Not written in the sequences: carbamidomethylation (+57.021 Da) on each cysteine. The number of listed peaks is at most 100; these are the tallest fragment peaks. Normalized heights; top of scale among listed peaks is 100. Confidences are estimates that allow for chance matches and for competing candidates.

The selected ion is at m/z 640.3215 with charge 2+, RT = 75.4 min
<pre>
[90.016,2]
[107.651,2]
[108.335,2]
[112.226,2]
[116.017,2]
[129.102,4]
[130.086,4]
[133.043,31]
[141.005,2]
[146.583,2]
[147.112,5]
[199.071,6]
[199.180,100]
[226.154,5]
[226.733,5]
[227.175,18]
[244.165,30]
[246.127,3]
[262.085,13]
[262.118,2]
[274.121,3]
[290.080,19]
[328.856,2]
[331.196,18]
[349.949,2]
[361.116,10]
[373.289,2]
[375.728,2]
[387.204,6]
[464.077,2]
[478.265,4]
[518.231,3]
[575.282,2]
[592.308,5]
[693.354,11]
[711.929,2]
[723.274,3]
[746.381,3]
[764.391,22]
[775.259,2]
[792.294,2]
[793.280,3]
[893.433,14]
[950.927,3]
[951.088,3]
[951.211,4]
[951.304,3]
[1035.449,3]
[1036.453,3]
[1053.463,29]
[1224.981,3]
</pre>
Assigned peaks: 147.112 is y1+ | 244.165 is y2+ | 331.196 is y3+ | 478.265 is y4+ | 592.308 is y5+ | 693.354 is y6+ | 764.391 is y7+ | 893.433 is y8+ | 1053.463 is y9+ | 227.175 is b2+ | 387.204 is b3+ | 129.102 is y1-H2O+ | 130.086 is y1-NH3+ | 226.154 is y2-H2O+ | 575.282 is y5-NH3+ | 746.381 is y7-H2O+ | 1035.449 is y9-H2O+ | 518.231 is y9-H2O++ | 199.180 is a2+ | 246.127 is internal IC-CO | 262.085 is internal CE-CO | 262.118 is internal NF | 274.121 is internal IC | 290.080 is internal CE | 361.116 is internal CEA | 133.043 is imm. C(cam) | 1036.453 is y9-H2O+ M+1
Assignment: LICEATNFSPK - 99%
Theoretical neutral mass: 1278.6278 Da; Mass error: +0.5 ppm; Precursor neutral mass: 1278.628 Da; Stretches of unproven order: none

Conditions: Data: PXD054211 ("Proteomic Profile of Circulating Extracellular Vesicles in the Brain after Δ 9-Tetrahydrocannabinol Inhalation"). Sample source (organism): Rattus norvegicus. Proteins were subjected to digestion with trypsin. The data come from Q Exactive HF-X.